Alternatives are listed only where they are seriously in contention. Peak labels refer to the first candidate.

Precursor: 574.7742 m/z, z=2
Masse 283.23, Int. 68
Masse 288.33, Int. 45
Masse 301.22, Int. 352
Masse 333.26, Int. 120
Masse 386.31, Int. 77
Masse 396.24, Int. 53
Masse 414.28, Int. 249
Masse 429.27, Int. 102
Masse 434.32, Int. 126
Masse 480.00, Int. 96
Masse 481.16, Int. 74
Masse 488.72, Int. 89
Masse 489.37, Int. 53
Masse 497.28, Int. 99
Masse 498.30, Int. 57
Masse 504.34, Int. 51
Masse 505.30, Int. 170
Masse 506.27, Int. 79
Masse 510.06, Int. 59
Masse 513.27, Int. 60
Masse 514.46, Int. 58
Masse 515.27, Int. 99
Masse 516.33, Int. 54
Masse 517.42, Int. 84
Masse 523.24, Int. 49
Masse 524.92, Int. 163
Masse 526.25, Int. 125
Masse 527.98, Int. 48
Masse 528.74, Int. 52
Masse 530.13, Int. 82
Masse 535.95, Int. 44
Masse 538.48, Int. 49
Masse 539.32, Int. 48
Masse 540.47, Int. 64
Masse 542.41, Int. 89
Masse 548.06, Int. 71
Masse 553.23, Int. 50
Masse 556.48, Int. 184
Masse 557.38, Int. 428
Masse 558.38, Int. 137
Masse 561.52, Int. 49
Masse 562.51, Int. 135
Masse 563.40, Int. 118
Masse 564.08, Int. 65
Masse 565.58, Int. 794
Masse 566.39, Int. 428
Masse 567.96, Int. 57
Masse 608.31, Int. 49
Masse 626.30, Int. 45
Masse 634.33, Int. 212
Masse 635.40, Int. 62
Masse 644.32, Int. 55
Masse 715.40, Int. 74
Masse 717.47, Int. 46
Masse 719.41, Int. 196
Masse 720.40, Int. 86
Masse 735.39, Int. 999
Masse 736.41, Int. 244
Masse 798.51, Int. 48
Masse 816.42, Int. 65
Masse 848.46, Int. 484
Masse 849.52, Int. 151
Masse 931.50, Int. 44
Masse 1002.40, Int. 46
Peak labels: 333.26 is y3 +DAK, 434.32 is y4 +T, 505.30 is y5 +A, 634.33 is y6 +E, 735.39 is y7 +T, 848.46 is y8 +I, 488.72 is y9++ +Q, 517.42 is y10++ +G, 301.22 is b3 +DGQ, 414.28 is b4 +I, 515.27 is b5 +T, 644.32 is b6 +E, 715.40 is b7 +A, 816.42 is b8 +T, 931.50 is b9 +D, 1002.40 is b10 +A, 717.47 is y7-H2O, 283.23 is b3-H2O, 396.24 is b4-H2O, 497.28 is b5-H2O, 626.30 is b6-H2O, 386.31 is a4, 565.58 is precursor-H2O++, 506.27 is y5 13C, 635.40 is y6 13C, 736.41 is y7 13C, 849.52 is y8 13C
Candidate: DGQITEATDAK, 0.99
Elemental formula: C46H77N13O21
Calculated mass: 1147.5357 Da
Mass error: -1.6 ppm
Backbone bonds with an ion: 10 of 10

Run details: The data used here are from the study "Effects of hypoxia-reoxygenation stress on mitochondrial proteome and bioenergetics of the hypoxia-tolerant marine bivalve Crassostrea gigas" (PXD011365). Organism of origin: Magallana gigas. Conditions of this sample: material: gill mitochondria; extract: phosphoprotein-enriched mitochondrial proteins. Digestion protease: trypsin. Tandem mass spectra were obtained by CID. MS2 resolution: low (0.5 m/z tolerance).